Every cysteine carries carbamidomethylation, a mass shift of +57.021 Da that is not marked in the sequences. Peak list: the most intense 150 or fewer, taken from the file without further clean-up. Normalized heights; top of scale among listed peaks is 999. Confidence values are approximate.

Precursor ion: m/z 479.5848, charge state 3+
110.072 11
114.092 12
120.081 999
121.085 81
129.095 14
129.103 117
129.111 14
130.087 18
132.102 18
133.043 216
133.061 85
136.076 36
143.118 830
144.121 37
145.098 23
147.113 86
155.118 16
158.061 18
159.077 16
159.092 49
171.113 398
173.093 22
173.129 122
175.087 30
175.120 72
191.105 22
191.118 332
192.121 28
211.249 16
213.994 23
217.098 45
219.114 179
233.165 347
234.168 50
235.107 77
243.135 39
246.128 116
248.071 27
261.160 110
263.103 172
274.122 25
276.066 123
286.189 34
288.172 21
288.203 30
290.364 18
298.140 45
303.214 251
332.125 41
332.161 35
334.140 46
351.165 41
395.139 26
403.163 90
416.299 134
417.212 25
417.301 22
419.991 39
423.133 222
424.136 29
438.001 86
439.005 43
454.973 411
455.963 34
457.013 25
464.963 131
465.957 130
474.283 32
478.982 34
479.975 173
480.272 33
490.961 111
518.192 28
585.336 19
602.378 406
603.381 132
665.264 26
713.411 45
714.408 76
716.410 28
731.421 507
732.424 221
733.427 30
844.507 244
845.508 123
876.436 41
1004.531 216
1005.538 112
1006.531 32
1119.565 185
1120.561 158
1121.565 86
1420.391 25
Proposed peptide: VAFDCLEWIRK
Confidence in the match: 99%
Close rivals: none found
PTMs: only the fixed ones
Molecular formula: C66H101N17O17S
Monoisotopic mass: 1435.7282 Da
Mass error: +3.0 ppm
Bonds covered: 9 of 10
Protein match: RecQ-like DNA helicase BLM (BLM, P54132)
Organism: Homo sapiens
Observed mass: 1435.733 Da
Fragment assignments:
120.081  imm. F
121.085  imm. F 13C
129.103  y1-H2O
130.087  y1-NH3
133.043  imm. C(cam)
143.118  a2
144.121  a2 13C
147.113  y1
159.092  imm. W
171.113  b2
191.118  int. AF-CO
192.121  int. AF-CO 13C
219.114  int. AF
235.107  int. FD-CO
243.135  int. LE
246.128  int. CL-CO
248.071  int. DC-CO
263.103  int. FD
274.122  int. CL
276.066  int. DC
286.189  y2-NH3
303.214  y2
334.140  int. AFD
403.163  int. CLE
416.299  y3
417.301  y3 13C
423.133  int. FDC
424.136  int. FDC 13C
518.192  int. DCLE
602.378  y4
603.381  y4 13C
713.411  y5-H2O
731.421  y5
732.424  y5 13C
733.427  y5 13C2
844.507  y6
845.508  y6 13C
1004.531  y7
1005.538  y7 13C
1119.565  y8
1120.561  y8 13C
1121.565  y8 13C2

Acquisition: Source organism: Homo sapiens. Sample conditions: strain: HEK293T; material: cells; method: Q Exactive, data-dependent MS/MS. The peptides come from proteins digested with trypsin. Fragmentation | HCD.